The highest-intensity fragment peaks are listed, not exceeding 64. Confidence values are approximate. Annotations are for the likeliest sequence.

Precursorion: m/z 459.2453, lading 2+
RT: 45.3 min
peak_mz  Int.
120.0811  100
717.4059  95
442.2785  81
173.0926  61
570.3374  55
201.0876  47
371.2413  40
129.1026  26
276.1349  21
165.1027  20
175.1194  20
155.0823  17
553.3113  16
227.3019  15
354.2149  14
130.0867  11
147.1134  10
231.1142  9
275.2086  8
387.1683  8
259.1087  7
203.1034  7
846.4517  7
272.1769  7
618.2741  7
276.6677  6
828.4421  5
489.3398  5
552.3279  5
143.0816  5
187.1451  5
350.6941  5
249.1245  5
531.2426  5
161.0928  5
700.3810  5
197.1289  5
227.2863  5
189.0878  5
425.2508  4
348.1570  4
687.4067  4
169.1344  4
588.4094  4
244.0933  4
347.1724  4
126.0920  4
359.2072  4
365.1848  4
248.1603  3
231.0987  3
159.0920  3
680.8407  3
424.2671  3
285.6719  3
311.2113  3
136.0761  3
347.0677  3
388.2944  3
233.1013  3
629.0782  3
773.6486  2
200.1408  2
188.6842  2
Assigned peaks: 175.1194 y1+ | 371.2413 y3+ | 442.2785 y4+ | 570.3374 y5+ | 285.6719 y5++ | 717.4059 y6+ | 359.2072 y6++ | 846.4517 y7+ | 201.0876 b2+ | 348.1570 b3+ | 354.2149 y3-NH3+ | 424.2671 y4-H2O+ | 425.2508 y4-NH3+ | 553.3113 y5-NH3+ | 700.3810 y6-NH3+ | 350.6941 y6-NH3++ | 828.4421 y7-H2O+ | 173.0926 a2+ | 169.1344 PV-CO internal | 197.1289 PV internal | 276.1349 FQ internal | 347.1724 FQA internal | 120.0811 imm F
Putative peptide: AEFQAPVR (99%)
Mods: none
Formula: C41H64N12O12
Theoretical neutral mass: 916.4767 Da
Precursor mass error: -0.7 ppm
Share of listed intensity explained: 70%
Order not fixed by the main ion series: P6-V7

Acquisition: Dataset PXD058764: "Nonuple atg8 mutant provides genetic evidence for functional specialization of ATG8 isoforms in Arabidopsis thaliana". Organism of origin: Arabidopsis thaliana. Sample conditions: strain: Col-0; material: seedlings, 7-day-old; extract: streptavidin pull-down of biotinylated proteins, on-bead trypsin digest. Proteins were digested with trypsin. Fragmentation by HCD; spectra measured on Orbitrap Exploris 480.